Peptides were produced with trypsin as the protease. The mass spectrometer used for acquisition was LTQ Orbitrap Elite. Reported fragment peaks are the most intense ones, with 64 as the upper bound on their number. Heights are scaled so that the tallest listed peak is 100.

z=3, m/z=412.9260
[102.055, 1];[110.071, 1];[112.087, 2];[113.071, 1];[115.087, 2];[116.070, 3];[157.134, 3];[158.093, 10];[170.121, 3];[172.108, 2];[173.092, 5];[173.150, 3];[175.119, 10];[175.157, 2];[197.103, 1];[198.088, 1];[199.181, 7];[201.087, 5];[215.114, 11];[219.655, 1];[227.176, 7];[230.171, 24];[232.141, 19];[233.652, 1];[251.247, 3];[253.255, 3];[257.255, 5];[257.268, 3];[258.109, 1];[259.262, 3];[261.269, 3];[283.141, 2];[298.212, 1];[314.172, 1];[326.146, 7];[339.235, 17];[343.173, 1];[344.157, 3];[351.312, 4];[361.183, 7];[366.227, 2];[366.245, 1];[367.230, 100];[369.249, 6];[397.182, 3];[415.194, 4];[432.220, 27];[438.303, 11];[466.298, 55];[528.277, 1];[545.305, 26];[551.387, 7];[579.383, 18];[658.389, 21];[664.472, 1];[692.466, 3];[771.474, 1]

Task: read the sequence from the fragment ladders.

Charge 3+ and m/z 412.9260 put the neutral mass of the precursor at 1235.756 Da.

The y ladder begins at 19.018 (water plus a proton) and is read from the C-terminus:
y1 175.119: +156.101 = R
y2 232.141: +57.022 = G
y3 361.183: +129.042 = E
y4 432.220: +71.037 = A
y5 545.305: +113.085 = L/I
y6 658.389: +113.084 = L/I
y7 771.474: +113.085 = L/I
From the final y ion to the full peptide (MH+): 465.29 = a gap (could be H + V, after taking off the terminal +229.16, in either order)

b ladder from the N-terminus, baseline proton = 1.007:
b1 367.230: +366.223 = H with the terminal +229.16
b2 466.298: +99.068 = V
b3 579.383: +113.085 = L/I
b4 692.466: +113.083 = L/I

Calculated mass 1235.755 Da; matched peptide (+229.16)-HVILLAEGR. Note that the steps do not separate L from I.

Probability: 99%
Ions assigned: 175.119 (y(1)), 232.141 (y(2)), 361.183 (y(3)), 432.220 (y(4)), 545.305 (y(5)), 658.389 (y(6)), 771.474 (y(7)), 367.230 (b(1)), 466.298 (b(2)), 233.652 (b(2)²⁺), 579.383 (b(3)), 692.466 (b(4)), 158.093 (y(1)-NH3), 215.114 (y(2)-NH3), 343.173 (y(3)-H2O), 344.157 (y(3)-NH3), 415.194 (y(4)-NH3), 528.277 (y(5)-NH3), 339.235 (a(1)), 438.303 (a(2)), 551.387 (a(3)), 664.472 (a(4)), 173.092 (int. AE-CO), 199.181 (int. IL-CO), 201.087 (int. AE), 227.176 (int. IL), 258.109 (int. AEG), 298.212 (int. LLA), 314.172 (int. LAE), 102.055 (Imm-E), 110.071 (Imm-H), 112.087 (Imm-R-NH3), 230.171 (intact tag)